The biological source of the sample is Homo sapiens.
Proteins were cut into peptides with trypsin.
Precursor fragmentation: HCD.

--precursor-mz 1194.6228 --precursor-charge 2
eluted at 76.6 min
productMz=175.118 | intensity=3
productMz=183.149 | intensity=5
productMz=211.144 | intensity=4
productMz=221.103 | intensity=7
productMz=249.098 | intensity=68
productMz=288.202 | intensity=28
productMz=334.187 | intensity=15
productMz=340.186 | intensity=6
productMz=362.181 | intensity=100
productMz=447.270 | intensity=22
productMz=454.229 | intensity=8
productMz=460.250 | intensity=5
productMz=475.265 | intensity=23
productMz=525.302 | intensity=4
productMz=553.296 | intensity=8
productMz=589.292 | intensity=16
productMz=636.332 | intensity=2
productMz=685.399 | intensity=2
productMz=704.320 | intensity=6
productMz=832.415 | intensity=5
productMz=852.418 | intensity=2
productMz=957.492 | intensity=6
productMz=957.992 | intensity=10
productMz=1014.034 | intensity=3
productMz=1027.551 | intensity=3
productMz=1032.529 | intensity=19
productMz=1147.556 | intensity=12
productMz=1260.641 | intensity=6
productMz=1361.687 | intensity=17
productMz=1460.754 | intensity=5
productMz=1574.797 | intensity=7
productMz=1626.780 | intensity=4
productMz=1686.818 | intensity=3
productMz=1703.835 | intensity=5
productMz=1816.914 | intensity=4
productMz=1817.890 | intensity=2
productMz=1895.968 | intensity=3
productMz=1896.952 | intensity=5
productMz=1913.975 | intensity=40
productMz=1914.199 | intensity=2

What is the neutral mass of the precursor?
That works out to 2387.231 Da: (m/z − 1.00728) × 2.

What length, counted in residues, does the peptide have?
The peptide has 21 residues.

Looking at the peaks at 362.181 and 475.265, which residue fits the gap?
The difference is 113.084, which corresponds to leucine or isoleucine (L/I), residue mass 113.084.

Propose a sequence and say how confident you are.
1) (-17.03)-QHIIPLENVTIDSIKDEGDLR (confidence 0.99)

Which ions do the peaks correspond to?
| m/z | ion |
|---|---|
| 175.118 | y1 |
| 183.149 | int(IP-CO) |
| 211.144 | int(IP) |
| 221.103 | a2 |
| 249.098 | b2 |
| 288.202 | y2 |
| 334.187 | a3 |
| 340.186 | int(PLE) |
| 362.181 | b3 |
| 447.270 | a4 |
| 454.229 | int(PLEN) |
| 460.250 | y4 |
| 475.265 | b4 |
| 553.296 | int(PLENV) |
| 589.292 | y5 |
| 685.399 | b6 |
| 704.320 | y6 |
| 832.415 | y7 |
| 852.418 | y15^2 |
| 957.492 | y17^2 |
| 957.992 | y17^2+i |
| 1014.034 | y18^2 |
| 1027.551 | b9 |
| 1032.529 | y9 |
| 1147.556 | y10 |
| 1260.641 | y11 |
| 1361.687 | y12 |
| 1460.754 | y13 |
| 1574.797 | y14 |
| 1686.818 | y15-NH3 |
| 1703.835 | y15 |
| 1816.914 | y16 |
| 1895.968 | y17-H2O |
| 1896.952 | y17-NH3 |
| 1913.975 | y17 |

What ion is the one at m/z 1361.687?
Peak m/z 1361.687 -> y12: the last 12 residues (TIDSIKDEGDLR), charge 1+.

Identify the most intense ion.
m/z 362.181 is labelled b3, which refers to the first 3 residues (QHI), charge 1+.